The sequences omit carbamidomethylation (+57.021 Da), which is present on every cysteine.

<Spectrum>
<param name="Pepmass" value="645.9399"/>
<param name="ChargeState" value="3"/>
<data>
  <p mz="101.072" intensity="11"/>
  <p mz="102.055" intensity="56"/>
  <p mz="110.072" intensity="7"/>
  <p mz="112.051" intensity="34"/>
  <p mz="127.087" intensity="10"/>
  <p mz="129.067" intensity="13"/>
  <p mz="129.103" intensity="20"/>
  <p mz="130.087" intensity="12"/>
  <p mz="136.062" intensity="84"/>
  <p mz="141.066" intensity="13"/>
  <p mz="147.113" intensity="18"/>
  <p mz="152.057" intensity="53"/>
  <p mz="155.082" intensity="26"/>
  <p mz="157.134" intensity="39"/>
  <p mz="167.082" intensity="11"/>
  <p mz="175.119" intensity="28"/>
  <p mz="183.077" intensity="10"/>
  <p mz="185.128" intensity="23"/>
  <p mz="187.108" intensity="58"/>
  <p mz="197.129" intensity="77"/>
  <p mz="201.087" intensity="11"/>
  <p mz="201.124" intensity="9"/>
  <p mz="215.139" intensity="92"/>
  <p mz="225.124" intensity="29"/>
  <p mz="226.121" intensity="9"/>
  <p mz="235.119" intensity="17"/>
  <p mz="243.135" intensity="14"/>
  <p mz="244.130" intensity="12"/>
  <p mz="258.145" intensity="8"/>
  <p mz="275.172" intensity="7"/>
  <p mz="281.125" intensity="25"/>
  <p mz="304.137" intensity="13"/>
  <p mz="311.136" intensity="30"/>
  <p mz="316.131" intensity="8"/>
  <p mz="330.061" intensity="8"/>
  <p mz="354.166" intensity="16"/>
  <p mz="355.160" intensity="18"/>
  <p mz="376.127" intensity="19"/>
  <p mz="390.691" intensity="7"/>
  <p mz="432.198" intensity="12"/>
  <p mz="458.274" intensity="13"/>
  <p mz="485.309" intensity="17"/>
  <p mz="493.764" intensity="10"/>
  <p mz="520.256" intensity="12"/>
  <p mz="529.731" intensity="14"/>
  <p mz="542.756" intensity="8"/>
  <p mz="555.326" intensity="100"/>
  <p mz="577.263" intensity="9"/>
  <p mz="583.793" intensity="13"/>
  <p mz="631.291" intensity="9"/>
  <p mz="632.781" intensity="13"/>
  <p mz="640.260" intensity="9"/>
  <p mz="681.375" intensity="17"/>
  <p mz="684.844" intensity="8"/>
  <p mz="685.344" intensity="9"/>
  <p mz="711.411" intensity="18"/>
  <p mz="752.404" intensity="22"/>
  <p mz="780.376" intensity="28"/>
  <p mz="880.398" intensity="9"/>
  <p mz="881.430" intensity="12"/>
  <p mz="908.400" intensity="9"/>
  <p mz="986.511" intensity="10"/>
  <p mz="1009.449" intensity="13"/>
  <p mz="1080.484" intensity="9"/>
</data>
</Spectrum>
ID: ELEANQS[Phospho]PHAGS[Phospho]PPSVR
Estimated probability: 0.99
Also possible: none
Mods: phosphorylation on S7 and phosphorylation on S12 | Chemical formula: C74H120N24O33P2 | Mass error: +2.8 ppm | Intensity explained: 33% | Cleavages seen: 5 of 16 | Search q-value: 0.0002 | Protein: DUF8035 domain-containing protein (NCU09502, Q7S1G9) | Observed mass: 1934.798 Da | Residues the ladder does not order: E1-L2, E3-S7, P8-S12, P14-V16
Fragment ions: 175.119 y1; 458.274 y4; 555.326 y5; 542.756 y10^2; 243.135 b2; 681.375 y7-H3PO4; 752.404 y8-H3PO4; 986.511 y10-H3PO4; 493.764 y10-H3PO4^2; 577.263 y11-H3PO4^2; 225.124 b2-H2O; 354.166 b3-H2O; 102.055 a1; 215.139 a2; 640.260 p-NH3^3; 101.072 immonium Q; 110.072 immonium H

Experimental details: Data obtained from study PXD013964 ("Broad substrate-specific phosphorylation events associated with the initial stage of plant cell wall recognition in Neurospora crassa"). organism=Neurospora crassa. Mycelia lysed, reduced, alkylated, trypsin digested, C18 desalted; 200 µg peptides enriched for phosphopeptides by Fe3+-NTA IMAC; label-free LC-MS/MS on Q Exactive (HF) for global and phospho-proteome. The proteins underwent trypsin digestion.